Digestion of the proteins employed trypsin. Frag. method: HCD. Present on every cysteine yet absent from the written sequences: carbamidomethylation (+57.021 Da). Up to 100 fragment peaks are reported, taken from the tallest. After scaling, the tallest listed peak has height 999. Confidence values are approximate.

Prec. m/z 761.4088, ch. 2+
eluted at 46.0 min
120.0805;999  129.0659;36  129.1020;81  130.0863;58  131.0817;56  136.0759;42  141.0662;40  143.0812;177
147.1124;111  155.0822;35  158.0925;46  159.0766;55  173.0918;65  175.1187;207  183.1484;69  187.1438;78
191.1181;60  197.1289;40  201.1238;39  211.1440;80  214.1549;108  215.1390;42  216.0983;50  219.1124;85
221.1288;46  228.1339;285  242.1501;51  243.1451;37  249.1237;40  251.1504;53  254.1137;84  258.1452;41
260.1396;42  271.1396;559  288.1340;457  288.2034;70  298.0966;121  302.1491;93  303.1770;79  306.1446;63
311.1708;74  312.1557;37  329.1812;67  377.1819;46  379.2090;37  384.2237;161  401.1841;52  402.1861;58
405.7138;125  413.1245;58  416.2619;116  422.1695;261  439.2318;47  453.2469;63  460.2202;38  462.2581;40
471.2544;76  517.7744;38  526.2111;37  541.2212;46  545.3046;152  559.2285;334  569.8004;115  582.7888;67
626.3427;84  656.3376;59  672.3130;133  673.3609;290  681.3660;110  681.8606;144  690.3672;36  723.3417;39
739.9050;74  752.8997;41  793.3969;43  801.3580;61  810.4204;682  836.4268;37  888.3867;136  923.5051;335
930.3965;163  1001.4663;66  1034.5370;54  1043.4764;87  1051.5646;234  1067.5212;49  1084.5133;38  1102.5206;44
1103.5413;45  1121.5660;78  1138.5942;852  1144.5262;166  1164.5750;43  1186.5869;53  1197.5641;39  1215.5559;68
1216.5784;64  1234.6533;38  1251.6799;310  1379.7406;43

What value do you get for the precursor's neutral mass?
Subtract 1.00728 from the m/z and multiply the result by 2: 1520.803 Da.

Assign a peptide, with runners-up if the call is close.
(+43.01)-VQISQLHQEIQR
Certainty: 0.99

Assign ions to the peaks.
143.0812 b1, 158.0925 y1-NH3, 175.1187 y1, 201.1238 int(IS), 214.1549 int(QI-CO), 216.0983 int(SQ), 242.1501 int(QI), 243.1451 a2, 251.1504 int(LH), 254.1137 b2-NH3, 271.1396 b2, 303.1770 y2, 311.1708 int(QIS-H2O), 329.1812 int(QIS), 379.2090 int(QLH), 384.2237 b3, 405.7138 y6 2+, 416.2619 y3, 453.2469 b4-H2O, 462.2581 y7 2+, 471.2544 b4, 517.7744 y8-NH3 2+, 545.3046 y4, 569.8004 y9 2+, 626.3427 y10 2+, 656.3376 y5-NH3, 673.3609 y5, 681.3660 y11-H2O 2+, 681.8606 y11-NH3 2+, 690.3672 y11 2+, 752.8997 p-NH3 2+, 793.3969 y6-NH3, 810.4204 y6, 923.5051 y7, 1034.5370 y8-NH3, 1051.5646 y8, 1121.5660 y9-NH3, 1138.5942 y9, 1234.6533 y10-NH3, 1251.6799 y10, 1379.7406 y11